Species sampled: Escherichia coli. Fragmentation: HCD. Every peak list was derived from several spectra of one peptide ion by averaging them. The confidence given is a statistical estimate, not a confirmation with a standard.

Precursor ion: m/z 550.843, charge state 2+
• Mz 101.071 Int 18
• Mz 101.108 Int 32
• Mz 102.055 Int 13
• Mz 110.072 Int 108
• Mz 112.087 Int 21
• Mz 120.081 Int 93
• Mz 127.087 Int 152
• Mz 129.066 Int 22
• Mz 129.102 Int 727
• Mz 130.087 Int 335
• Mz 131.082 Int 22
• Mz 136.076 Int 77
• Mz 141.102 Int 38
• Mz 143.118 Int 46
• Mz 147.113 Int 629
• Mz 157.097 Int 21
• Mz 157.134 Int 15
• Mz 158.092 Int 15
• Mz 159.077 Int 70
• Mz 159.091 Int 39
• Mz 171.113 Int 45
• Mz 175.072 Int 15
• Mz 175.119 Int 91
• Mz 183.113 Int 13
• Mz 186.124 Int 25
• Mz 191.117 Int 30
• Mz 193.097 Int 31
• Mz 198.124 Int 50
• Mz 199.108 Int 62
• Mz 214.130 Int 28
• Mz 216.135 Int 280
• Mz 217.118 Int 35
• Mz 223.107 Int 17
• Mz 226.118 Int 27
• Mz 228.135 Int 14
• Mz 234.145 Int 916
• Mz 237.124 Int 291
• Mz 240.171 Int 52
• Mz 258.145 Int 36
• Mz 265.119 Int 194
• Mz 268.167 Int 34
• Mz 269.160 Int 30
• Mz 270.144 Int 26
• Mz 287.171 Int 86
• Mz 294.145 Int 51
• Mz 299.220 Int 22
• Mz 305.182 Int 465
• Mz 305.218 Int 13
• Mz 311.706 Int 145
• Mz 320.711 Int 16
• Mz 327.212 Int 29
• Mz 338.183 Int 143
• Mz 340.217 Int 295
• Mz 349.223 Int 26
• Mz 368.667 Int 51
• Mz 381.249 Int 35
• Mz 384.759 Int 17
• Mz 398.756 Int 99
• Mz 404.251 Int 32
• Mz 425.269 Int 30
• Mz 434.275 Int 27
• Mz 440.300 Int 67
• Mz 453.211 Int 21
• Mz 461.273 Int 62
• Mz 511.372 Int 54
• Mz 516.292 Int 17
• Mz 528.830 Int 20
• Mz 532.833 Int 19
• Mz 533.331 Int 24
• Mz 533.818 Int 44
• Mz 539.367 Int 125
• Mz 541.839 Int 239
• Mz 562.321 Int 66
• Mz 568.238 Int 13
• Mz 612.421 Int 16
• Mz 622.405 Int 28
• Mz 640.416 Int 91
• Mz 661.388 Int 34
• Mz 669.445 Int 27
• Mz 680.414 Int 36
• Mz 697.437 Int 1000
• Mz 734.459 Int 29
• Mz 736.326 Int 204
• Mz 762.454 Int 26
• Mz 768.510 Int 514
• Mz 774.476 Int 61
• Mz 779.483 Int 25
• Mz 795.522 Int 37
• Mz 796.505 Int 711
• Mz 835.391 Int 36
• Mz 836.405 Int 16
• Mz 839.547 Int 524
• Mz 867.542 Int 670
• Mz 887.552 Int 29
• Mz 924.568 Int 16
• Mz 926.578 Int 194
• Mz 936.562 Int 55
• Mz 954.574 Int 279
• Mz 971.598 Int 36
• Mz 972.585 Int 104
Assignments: b6 at 697.44 | y2 at 234.15 | y1-H2O at 129.10 | b7 at 796.51 | b8 at 867.54 | y1 at 147.11 | a8 at 839.55 | a7 at 768.51 | y3 at 305.18 | y1-NH3 at 130.09 | b6-H2O++ at 340.22 | y2-H2O at 216.14 | b9 at 954.57 | prec-H2O++ at 541.84 | a9 at 926.58 | b5-H2O++ at 311.71 | b4 at 539.37 | b7++ at 398.76 | b5 at 640.42 | y3-H2O at 287.17 | TG internal at 159.08 | b3 at 440.30 | y6 at 562.32 | y5 at 461.27 | y8 at 774.48 | b9-H2O at 936.56 | a4 at 511.37 | VA-CO internal at 143.12 | VA internal at 171.11 | VTG internal at 258.15 | b6-NH3 at 680.41 | y2-NH3 at 217.12 | y7 at 661.39 | imm. K at 101.11 | y4 at 404.25 | b8-H2O++ at 425.27 | y9 at 887.55 | b2 at 327.21 | b5-H2O at 622.41 | b1 at 214.13 | b8++ at 434.28 | a6 at 669.45 | b6++ at 349.22 | b7-NH3 at 779.48 | a2 at 299.22 | TG-CO internal at 131.08 | GV internal at 157.10 | imm. R-NH3 at 112.09 | b5++ at 320.71 | a5 at 612.42 | GVA internal at 228.14
Putative peptide: (+57.02)-RILVTGVASK, probability 0.99
Formula: C48H89N15O14; Calculated monoisotopic mass: 1099.6713 Da; Share of listed intensity explained: 79%; From protein: Enoyl-[acyl-carrier-protein] reductase [NADH] FabI (fabI, P0AEK4); Residues: 8-17